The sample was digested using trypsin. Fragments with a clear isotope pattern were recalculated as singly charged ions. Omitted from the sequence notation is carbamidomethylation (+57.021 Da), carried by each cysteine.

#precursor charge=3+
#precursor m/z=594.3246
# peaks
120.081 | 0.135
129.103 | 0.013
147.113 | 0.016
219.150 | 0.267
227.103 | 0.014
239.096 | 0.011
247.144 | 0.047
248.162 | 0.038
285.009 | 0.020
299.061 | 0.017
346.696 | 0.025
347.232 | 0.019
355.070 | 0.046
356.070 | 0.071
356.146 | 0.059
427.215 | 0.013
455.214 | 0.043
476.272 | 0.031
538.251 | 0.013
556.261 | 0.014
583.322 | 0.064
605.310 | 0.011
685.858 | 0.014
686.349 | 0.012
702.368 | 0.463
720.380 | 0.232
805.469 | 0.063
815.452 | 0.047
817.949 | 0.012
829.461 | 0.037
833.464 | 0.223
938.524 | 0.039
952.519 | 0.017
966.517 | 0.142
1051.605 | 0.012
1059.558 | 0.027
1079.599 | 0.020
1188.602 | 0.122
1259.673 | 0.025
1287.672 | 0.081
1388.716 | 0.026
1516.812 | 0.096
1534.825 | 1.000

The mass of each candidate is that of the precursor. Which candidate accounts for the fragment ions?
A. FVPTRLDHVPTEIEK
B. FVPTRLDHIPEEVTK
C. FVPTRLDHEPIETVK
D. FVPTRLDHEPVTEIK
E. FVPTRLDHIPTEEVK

FVPTRLDHIPEEVTK, candidate B. Tally of matched b and y ions: 7 for A, 13 for B, 9 for C, 7 for D and 10 for E.

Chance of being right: 0.99
Ion assignments: {"y13": 1534.825, "y6": 702.368, "a2": 219.150, "int PTRLDH": 720.380, "b8": 966.517, "F immonium": 120.081, "y13-H2O": 1516.812, "int PTRLD": 583.322, "int PEE": 356.146, "b2": 247.144, "y7": 815.452, "int PEEV": 455.214, "a8": 938.524, "y2": 248.162, "b7": 829.461, "y4": 476.272, "b9": 1079.599, "y3": 347.232, "y8": 952.519, "y1": 147.113, "int PEEVT": 556.261, "int PE": 227.103, "y1-H2O": 129.103, "a9": 1051.605, "y5": 605.310}